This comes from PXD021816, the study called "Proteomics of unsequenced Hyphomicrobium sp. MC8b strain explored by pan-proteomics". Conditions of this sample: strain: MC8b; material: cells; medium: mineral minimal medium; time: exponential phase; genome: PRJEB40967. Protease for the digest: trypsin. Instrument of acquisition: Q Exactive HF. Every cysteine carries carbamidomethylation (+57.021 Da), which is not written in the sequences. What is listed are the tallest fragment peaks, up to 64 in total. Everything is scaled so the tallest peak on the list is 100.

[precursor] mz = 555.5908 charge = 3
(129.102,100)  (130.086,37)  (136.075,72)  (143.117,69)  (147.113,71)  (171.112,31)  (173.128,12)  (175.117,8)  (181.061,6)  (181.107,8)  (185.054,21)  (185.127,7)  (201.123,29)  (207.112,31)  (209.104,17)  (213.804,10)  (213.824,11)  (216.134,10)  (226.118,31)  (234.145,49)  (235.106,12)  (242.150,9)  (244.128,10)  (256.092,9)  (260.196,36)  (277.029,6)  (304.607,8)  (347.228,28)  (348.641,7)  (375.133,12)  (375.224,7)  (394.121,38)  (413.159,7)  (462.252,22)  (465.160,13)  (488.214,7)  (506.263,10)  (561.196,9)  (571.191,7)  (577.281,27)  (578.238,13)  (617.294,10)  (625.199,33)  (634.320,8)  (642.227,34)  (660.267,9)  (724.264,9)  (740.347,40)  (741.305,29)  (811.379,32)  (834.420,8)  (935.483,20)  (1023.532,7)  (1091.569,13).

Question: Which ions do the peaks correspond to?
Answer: y1 +K (147.113) | y2 +S (234.145) | y3 +L (347.228) | y4 +D (462.252) | y5 +D (577.281) | y6 +Y (740.347) | y7 +A (811.379) | y9 +VI (1023.532) | b5 (571.191) | b6 +A (642.227) | b7 +V (741.305) | y1-H2O (129.102) | y1-NH3 (130.086) | y2-H2O (216.134) | b6-NH3 (625.199) | b7-NH3 (724.264) | LS-CO internal (173.128) | HA-CO internal (181.107) | IA internal (185.127) | LS internal (201.123) | AY-CO internal (207.112) | HA internal (209.104) | AY internal (235.106) | YDD internal (394.121) | GM[Oxidation]HA internal (413.159) | AYDD internal (465.160) | imm(Y) (136.075)

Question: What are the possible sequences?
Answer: DNGM[Oxidation]HAVIAYDDLSK (prob. 99%)
Likely interfering peptide: VAGTDKGVTSLQMDIK (3+), giving b2 (171.112) | y2 (260.196) | y3 (375.224) | y4 (506.263) | y5 (634.320) | y8 (935.483) | y10 (1091.569)